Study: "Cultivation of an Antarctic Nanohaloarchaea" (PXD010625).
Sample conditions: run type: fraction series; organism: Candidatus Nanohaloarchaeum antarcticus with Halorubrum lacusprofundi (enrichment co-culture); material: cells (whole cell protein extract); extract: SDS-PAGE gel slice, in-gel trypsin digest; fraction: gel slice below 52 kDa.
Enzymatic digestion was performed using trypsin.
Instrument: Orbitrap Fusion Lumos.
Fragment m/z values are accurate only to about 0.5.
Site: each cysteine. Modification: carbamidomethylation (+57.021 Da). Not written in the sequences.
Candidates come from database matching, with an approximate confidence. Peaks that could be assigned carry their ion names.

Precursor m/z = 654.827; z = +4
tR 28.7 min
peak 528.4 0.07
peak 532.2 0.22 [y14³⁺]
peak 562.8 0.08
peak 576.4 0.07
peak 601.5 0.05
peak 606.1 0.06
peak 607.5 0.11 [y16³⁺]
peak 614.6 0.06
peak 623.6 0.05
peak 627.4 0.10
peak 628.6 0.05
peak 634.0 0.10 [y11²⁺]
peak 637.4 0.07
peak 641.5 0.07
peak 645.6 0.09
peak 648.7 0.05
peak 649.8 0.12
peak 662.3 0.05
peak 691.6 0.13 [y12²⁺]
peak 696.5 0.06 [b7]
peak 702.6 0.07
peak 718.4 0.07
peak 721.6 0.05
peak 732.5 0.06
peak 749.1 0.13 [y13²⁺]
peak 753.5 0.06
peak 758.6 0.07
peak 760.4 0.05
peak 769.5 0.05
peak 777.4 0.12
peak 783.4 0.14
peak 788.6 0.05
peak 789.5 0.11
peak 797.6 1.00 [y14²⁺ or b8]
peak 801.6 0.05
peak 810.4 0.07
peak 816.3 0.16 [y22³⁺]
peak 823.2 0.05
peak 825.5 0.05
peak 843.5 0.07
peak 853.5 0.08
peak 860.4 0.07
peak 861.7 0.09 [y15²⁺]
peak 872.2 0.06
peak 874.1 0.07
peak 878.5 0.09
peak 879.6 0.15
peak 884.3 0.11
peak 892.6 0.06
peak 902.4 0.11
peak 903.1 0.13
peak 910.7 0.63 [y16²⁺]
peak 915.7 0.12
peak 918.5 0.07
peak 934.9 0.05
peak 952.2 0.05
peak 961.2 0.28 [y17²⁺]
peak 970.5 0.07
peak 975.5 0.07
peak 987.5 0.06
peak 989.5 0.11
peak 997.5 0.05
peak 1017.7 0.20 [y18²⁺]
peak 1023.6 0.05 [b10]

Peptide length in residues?
Peptide length = 24 residues.

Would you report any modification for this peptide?
The answer is no.

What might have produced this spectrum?
GLVANKLTPEPDDDEEGRGATYLR (0.99)

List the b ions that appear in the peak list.
b7 and b10.